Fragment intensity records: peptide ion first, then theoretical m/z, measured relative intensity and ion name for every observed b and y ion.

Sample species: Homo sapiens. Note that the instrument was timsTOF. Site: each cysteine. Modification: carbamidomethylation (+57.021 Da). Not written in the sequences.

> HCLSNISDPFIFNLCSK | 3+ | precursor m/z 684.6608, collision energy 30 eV
394.175	30	y3
406.690	36	b7^2+
441.231	28	y7^2+
498.213	36	b4
507.260	19	y4
512.729	61	b9^2+
563.292	100	y9^2+
586.264	28	b10^2+
612.256	33	b5
620.805	13	y10^2+
621.302	19	y5
642.806	30	b11^2+
725.340	34	b6
768.371	39	y6
812.372	19	b7
881.455	13	y7
927.399	24	b8
1024.452	15	b9
1028.523	15	y8
1125.576	21	y9
1171.520	12	b10
1240.603	15	y10
1284.604	7	b11
1327.635	25	y11

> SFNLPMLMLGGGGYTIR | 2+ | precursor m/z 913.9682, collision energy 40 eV
235.108	11	b2
288.203	5	y2
349.151	100	b3
389.251	14	y3
462.235	81	b4
552.314	7	y4
559.287	10	b5
609.336	10	y5
666.357	12	y6
690.328	13	b6
723.378	17	y7
780.400	72	y8
803.412	10	b7
893.484	48	y9
934.453	19	b8
1024.524	47	y10
1047.537	19	b9
1104.558	9	b10
1137.609	11	y11
1161.579	5	b11
1218.601	5	b12
1268.649	5	y12
1275.622	4	b13
1365.702	59	y13
1438.686	7	b14
1478.786	3	y14
1652.818	4	b16

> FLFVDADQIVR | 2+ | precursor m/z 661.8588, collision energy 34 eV
261.160	17	b2
274.187	6	y2
387.271	4	y3
408.228	8	b3
507.297	11	b4
515.330	20	y4
622.324	6	b5
630.357	13	y5
693.361	6	b6
701.394	19	y6
808.388	2	b7
816.421	100	y7
915.489	36	y8
936.446	3	b8
1062.558	41	y9
1175.642	4	y10

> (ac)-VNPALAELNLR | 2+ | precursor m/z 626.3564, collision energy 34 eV
256.129	55	b2
402.246	62	y3
424.219	100	b4
515.330	49	y4
608.340	67	b6
644.373	85	y5
715.410	88	y6
828.494	39	y7
899.531	56	y8
964.510	42	b9
996.584	35	y9

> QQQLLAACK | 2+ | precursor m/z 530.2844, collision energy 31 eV
257.124	39	b2
307.143	60	y2
378.181	69	y3
385.183	22	b3
449.218	43	y4
498.267	49	b4
562.302	100	y5
611.351	31	b5
675.386	44	y6
753.425	41	b7
803.444	51	y7
913.456	23	b8
931.503	29	y8